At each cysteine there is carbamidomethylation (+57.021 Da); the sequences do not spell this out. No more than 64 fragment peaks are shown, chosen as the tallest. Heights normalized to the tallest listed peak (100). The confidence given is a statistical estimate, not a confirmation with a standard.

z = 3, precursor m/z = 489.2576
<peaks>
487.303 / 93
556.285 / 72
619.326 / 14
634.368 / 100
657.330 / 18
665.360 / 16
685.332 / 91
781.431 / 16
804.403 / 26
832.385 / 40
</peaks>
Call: GRLNDEFFAQIR - high, 90%
Formula: C65H100N20O19; Monoisotopic mass: 1464.7474 Da; Matched intensity: 94%; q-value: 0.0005; Stretches of unproven order: G1-D5, A9-R12
Marked peaks: {"487.30": "y4", "556.29": "b5", "634.37": "y5", "657.33": "a6", "685.33": "b6", "781.43": "y6", "804.40": "a7", "832.39": "b7"}

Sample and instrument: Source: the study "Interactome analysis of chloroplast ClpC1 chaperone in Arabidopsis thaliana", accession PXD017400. Biological source: Arabidopsis thaliana. Sample conditions: material: rosette leaf, StrepTactin affinity eluate. For digestion, trypsin was used. The mass spectrometer used for acquisition was Q Exactive.